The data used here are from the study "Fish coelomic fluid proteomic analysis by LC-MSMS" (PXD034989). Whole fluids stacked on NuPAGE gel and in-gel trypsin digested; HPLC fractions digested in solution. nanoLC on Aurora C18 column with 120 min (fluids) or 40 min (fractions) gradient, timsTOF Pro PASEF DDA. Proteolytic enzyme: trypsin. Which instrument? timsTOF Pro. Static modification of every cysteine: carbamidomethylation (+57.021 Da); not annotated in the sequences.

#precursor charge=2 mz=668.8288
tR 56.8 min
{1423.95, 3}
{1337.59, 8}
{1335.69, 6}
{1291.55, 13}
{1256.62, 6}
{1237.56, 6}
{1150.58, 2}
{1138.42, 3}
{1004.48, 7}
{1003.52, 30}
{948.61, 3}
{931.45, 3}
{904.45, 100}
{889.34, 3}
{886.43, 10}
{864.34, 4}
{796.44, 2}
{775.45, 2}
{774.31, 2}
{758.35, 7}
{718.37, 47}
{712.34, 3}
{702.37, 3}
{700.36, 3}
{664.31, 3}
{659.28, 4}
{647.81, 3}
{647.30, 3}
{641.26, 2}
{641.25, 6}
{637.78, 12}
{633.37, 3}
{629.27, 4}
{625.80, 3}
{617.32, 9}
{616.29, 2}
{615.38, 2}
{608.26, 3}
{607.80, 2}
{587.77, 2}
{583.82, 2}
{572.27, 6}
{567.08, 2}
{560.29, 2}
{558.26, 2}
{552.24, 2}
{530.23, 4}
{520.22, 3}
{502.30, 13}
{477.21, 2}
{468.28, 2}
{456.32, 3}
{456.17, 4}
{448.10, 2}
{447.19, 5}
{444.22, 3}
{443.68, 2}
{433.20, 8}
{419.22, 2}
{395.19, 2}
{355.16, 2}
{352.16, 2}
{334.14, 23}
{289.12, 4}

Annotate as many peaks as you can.
502.30 -> y5 | 617.32 -> y6 +D | 718.37 -> y7 +T | 904.45 -> y8 +W | 1003.52 -> y9 +V | 1150.58 -> y10 +F | 334.14 -> b3 +DAF | 433.20 -> b4 +V | 700.36 -> y7-H2O | 886.43 -> y8-H2O | 444.22 -> y8-NH3++

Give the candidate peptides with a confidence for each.
DAFVWTDGQAVK (prob. 99%)

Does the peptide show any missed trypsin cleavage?
There are none.

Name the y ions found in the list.
y5, y6, y7, y8, y9 and y10.

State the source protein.
Mannose receptor, C type 1b (A0A8C7RE61, Oncorhynchus mykiss), residues 954 to 965 (shared; other genes: 10).